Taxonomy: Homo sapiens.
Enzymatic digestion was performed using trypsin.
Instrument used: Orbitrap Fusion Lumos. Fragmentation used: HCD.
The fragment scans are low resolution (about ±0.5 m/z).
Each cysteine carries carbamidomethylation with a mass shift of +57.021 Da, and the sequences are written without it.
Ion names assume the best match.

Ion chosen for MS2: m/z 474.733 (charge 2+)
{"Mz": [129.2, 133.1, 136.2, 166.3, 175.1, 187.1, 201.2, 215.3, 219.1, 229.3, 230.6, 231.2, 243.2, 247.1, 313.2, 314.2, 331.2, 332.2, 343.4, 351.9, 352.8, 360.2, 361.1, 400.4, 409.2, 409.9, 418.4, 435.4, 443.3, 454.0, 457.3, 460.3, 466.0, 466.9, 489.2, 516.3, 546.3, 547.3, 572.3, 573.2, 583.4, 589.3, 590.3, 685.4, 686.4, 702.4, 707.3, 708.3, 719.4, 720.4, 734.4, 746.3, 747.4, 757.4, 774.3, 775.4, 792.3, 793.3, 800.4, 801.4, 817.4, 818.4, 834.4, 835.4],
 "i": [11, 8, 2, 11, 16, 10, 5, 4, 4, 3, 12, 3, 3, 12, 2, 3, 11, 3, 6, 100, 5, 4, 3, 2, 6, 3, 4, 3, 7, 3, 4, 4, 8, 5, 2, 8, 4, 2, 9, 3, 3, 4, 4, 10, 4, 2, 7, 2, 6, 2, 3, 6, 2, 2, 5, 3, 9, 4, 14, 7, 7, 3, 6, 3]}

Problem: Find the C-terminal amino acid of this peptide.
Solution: R (arginine).

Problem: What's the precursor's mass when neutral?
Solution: The calculation (m/z − 1.00728) × 2 returns 947.451 Da.

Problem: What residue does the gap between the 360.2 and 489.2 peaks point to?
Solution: A residue mass of 129.0, that of glutamate (E), matches the observed gap of 129.0.

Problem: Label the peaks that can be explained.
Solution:
y1 +R	175.1
y2 +R	331.2
y3 +E	460.3
y4 +E	589.3
y5 +L	702.4
y5 2+	351.9
y6 +D	817.4
b2 +MD	247.1
b3 +L	360.2
b4 +E	489.2
b6 +ER	774.3
y2-H2O	313.2
y2-NH3	314.2
y4-NH3	572.3
y5-NH3	685.4
y6-NH3	800.4
b6-NH3	757.4
a2	219.1
prec-H2O 2+	466.0
y4-NH3 iso1	573.2
y5-NH3 iso1	686.4
b6 iso1	775.4
y6-NH3 iso1	801.4
y6 iso1	818.4

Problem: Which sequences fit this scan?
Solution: MDLEERR, almost certain